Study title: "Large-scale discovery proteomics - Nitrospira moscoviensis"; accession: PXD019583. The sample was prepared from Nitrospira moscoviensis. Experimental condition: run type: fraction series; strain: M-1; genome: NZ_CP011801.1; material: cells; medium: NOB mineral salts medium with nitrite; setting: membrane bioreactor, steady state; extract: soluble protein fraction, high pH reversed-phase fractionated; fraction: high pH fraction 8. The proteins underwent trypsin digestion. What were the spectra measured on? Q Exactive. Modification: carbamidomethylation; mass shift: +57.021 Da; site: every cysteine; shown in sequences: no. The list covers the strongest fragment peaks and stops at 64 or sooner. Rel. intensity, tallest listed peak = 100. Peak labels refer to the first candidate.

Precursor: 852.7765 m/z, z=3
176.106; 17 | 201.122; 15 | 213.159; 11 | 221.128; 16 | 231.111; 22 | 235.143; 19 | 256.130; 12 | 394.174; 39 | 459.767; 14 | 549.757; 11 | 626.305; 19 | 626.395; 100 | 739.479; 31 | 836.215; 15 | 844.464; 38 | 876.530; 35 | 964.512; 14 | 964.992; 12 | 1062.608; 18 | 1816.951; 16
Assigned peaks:
mz,ion
626.395,y5
739.479,y6 +I
876.530,y7 +H
1062.608,y8 +W
844.464,y14++
1816.951,y15 +E
964.512,y16-NH3++
231.111,b2-H2O
394.174,b3-H2O
221.128,a2
201.122,int. VT
626.305,int. PASEQL
Sequences that fit: {"FTYVTQEPASEQLWHIPIQIR": "90%"}
PTMs: none; Calculated mass: 2555.3173 Da; Mass error: -3.7 ppm; Share of listed intensity explained: 77%; Backbone bonds with an ion: 6 of 20; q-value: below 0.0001; Protein's organism: Nitrospira moscoviensis; Residues whose order the peaks leave open: F1-Q6, P8-L13, P17-R21